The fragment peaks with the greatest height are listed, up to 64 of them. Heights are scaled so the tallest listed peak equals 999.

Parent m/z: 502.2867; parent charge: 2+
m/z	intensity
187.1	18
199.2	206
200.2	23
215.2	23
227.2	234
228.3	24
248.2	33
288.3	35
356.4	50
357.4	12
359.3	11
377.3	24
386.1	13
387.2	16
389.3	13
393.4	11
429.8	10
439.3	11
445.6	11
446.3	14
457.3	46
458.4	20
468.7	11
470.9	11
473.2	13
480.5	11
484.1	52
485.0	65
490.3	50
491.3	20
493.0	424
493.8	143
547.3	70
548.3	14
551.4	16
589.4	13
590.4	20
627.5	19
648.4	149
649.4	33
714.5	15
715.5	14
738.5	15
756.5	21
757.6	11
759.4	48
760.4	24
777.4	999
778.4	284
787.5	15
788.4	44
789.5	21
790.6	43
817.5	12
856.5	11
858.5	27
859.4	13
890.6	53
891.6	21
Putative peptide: IIETGIETK - almost certain, 99%
PTMs: none | Chemical formula: C44H78N10O16 | Calculated mass: 1002.5597 Da | Mass error: -0.9 ppm | Cleavages seen: 7 of 8 | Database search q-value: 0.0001 | Observed mass: 1002.559 Da | Residues whose order the peaks leave open: T8-K9
Explained peaks:
ion	m/z
y_2	248.2
y_3	377.3
y_4	490.3
y_5	547.3
y_6	648.4
y_7	777.4
y_8	890.6
b_2	227.2
b_3	356.4
b_4	457.3
b_7	756.5
y_7-H2O	759.4
a_2	199.2
p-H2O^2	493.0
b_3 isotope	357.4
b_4 isotope	458.4
y_4 isotope	491.3
y_5 isotope	548.3
y_6 isotope	649.4
b_7 isotope	757.6
y_7 isotope	778.4
y_8 isotope	891.6

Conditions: Organisms in this study: Bathymodiolus thermophilus and Bathymodiolus azoricus. Sample conditions: material: gill tissue. Enzymatic digestion was performed using trypsin. Fragments were measured at unit resolution, so match them within 0.5 m/z.